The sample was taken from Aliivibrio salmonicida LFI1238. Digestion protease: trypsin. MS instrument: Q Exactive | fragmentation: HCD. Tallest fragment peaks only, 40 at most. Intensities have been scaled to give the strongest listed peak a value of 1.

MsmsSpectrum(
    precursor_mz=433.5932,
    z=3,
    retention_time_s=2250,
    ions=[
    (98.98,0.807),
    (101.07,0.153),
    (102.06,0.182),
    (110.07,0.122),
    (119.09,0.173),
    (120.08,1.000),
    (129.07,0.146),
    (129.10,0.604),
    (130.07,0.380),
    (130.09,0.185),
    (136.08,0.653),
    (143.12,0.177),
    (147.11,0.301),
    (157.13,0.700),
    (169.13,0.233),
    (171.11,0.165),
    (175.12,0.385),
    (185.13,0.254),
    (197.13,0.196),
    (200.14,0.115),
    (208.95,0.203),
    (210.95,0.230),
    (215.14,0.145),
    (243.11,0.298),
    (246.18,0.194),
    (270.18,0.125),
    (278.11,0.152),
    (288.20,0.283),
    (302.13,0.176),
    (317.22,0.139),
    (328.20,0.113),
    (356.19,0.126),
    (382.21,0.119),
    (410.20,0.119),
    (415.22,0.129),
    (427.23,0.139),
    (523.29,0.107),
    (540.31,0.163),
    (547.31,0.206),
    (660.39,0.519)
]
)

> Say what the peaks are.
147.11	y1 +K
246.18	y2 +V
317.22	y3 +A
547.31	y5 +TE
660.39	y6 +L
185.13	b2 +AL
427.23	b5 +GAN
540.31	b6 +L
129.10	y1-H2O
130.09	y1-NH3
410.20	b5-NH3
523.29	b6-NH3
157.13	a2
243.11	int GAN
302.13	int TEA
356.19	int LGAN
415.22	int LTEA
102.06	imm. E

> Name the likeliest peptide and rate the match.
ALGANLVLTEAVK (0.99)

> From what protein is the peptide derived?
Cysteine synthase (cysK, B6EJQ9), residues 106 to 118.

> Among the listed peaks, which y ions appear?
y1, y2, y3, y5 and y6.

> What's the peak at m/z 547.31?
The peak at m/z 547.31 comes from y5, that is, the last 5 residues (TEAVK), charge 1+.

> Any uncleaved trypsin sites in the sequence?
No site was missed.